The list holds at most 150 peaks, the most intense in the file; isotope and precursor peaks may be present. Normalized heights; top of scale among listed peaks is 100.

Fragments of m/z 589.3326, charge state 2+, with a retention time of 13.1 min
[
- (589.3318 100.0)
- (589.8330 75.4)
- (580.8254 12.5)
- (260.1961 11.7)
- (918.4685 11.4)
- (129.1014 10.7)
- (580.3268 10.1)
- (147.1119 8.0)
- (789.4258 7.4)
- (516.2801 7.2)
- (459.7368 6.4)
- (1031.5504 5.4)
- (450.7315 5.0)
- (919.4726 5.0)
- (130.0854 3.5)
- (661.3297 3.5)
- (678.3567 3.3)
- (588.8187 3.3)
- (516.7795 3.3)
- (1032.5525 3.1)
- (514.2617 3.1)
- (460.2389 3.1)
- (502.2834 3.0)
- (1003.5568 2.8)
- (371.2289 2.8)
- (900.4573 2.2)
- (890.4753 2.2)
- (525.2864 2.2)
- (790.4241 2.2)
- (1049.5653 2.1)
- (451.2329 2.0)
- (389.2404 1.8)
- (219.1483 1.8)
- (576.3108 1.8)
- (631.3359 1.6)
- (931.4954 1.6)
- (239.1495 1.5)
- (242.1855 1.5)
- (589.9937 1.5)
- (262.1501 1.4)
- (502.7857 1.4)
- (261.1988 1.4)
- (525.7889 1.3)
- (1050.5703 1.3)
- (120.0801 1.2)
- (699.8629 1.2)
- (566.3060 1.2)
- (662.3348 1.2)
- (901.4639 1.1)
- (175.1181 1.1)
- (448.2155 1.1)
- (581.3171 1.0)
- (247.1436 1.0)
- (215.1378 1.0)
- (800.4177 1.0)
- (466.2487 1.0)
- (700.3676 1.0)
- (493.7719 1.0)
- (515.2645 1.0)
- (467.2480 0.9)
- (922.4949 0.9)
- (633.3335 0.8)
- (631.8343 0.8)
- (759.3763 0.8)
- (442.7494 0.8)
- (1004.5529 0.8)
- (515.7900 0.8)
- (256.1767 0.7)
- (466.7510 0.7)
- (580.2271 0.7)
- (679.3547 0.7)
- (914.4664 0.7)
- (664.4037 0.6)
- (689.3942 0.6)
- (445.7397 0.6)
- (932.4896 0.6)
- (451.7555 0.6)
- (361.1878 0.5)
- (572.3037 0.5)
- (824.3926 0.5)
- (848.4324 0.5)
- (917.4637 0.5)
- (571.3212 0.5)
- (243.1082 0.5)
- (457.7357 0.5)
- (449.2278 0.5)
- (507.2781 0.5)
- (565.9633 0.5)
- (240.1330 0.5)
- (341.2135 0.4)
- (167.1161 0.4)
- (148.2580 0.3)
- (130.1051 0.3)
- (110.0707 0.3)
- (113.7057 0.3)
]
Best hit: VREEFKELK
Estimated probability: 0.99
Modifications: none | Monoisotopic mass: 1176.6503 Da | Precursor mass error: +0.3 ppm | Bonds covered: 6 of 8 | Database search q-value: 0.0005 | From protein: Prelamin-A/C (LMNA, P02545) | Location: 109-117 | Protein's organism: Homo sapiens
Assignments: 147.1119 is y1 +K, 260.1961 is y2 +L, 389.2404 is y3 +E, 664.4037 is y5 +FK, 922.4949 is y7 +EE, 256.1767 is b2 +VR, 514.2617 is b4 +EE, 661.3297 is b5 +F, 789.4258 is b6 +K, 918.4685 is b7 +E, 459.7368 is b7++, 1031.5504 is b8 +L, 516.2801 is b8++, 129.1014 is y1-H2O, 130.0854 is y1-NH3, 242.1855 is y2-H2O, 371.2289 is y3-H2O, 239.1495 is b2-NH3, 900.4573 is b7-H2O, 450.7315 is b7-H2O++, 507.2781 is b8-H2O++, 633.3335 is a5, 890.4753 is a7, 1003.5568 is a8, 580.3268 is p-H2O++, 589.3318 is p++, 120.0801 is imm F, 130.1051 is y1-H2O iso1, 261.1988 is y2 iso1, 451.2329 is b7-H2O++ iso1, 460.2389 is b7++ iso1, 515.2645 is b4 iso1, 516.7795 is b8++ iso1, 580.8254 is p-H2O++ iso1, 589.8330 is p++ iso1, 662.3348 is b5 iso1, 790.4241 is b6 iso1, 901.4639 is b7-H2O iso1, 919.4726 is b7 iso1, 1004.5529 is a8 iso1, 1032.5525 is b8 iso1

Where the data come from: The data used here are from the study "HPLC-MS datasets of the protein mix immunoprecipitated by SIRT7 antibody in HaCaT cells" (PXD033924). Sample organism: Homo sapiens. Sample conditions: strain: HaCaT; material: keratinocyte cell lysate; medium: DMEM with 10% fetal bovine serum. Digested with trypsin. Spectra were recorded on Orbitrap Fusion using HCD fragmentation.